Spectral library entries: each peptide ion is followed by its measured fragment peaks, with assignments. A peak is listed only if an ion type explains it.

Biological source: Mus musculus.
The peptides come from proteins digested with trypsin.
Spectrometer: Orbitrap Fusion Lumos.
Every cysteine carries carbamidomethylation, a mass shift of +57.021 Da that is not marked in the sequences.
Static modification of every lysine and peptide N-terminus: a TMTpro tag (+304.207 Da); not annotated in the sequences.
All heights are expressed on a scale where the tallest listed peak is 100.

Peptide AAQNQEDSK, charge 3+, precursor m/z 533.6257
305.214	26	cleaved tag
348.257	15	a1
376.252	89	b1
419.294	9	a2
447.289	100	b2
451.320	49	y1
538.352	44	y2
547.353	10	a3
575.347	61	b3
635.369	6	y3-H2O
653.379	39	y3
689.390	16	b4
764.410	6	y4-H2O
782.421	14	y4
Reliability: very strong

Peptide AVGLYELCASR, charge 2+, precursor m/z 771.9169
136.075	73	immonium Y
158.092	25	y1-NH3
175.119	76	y1
305.214	100	cleaved tag
333.188	17	y3
348.257	18	a1
376.251	51	b1
475.319	22	b2
493.219	15	y4
532.341	42	b3
606.302	42	y5
645.426	36	b4
808.489	16	b5
937.531	35	b6
1068.515	23	y9
1167.579	23	y10
Reliability: very strong

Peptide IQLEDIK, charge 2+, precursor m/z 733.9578
305.214	70	cleaved tag
390.303	52	a1
418.298	82	b1
451.320	100	y1
518.362	8	a2
546.357	56	b2
564.404	45	y2
659.441	18	b3
679.431	23	y3
788.484	18	b4
808.472	15	y4
903.510	59	b5
921.555	12	y5
1016.593	17	b6
1049.613	7	y6
Reliability: strong
Also possible: LQIEDLK (very weak)

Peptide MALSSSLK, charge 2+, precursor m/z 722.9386
305.214	94	cleaved tag
408.260	14	a1
436.255	40	b1
451.320	100	y1
507.292	38	b2
564.404	27	y2
592.381	13	a3
620.375	17	b3
651.435	12	y3
707.409	10	b4
738.472	8	y4
794.439	7	b5
825.500	7	y5
853.478	7	a6
881.478	9	b6
Reliability: very strong